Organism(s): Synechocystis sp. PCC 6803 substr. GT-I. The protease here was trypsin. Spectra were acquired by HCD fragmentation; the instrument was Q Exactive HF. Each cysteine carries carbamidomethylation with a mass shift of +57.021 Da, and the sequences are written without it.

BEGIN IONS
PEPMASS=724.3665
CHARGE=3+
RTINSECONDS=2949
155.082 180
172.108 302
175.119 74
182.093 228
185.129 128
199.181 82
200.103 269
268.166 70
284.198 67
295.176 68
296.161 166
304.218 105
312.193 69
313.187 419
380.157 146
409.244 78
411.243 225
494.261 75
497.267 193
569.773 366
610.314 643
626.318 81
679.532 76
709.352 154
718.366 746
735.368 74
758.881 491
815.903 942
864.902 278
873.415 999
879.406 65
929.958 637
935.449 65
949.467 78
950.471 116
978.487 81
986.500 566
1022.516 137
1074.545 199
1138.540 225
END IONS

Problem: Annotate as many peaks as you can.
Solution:
175.119  y1 +R
411.243  y6 2+
497.267  y8 2+ +GD
610.314  y10 2+ +PE
758.881  y13 2+ +APE
815.903  y14 2+ +N
873.415  y15 2+ +D
929.958  y16 2+ +L
986.500  y17 2+ +L
200.103  b2 +QA
313.187  b3 +L
950.471  b17 2+
864.902  y15-NH3 2+
182.093  b2-H2O
295.176  b3-H2O
296.161  b3-NH3
409.244  b4-NH3
709.352  b7-NH3
935.449  b9-NH3
172.108  a2
718.366  prec-H2O 3+
185.129  internal AL

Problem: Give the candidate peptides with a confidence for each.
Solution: QALLDNAPEPEGDFFRVPR
ID confidence: 99%
Other candidates: none in contention

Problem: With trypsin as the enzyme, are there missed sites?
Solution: Yes, 1; the enzyme did not cut after R16.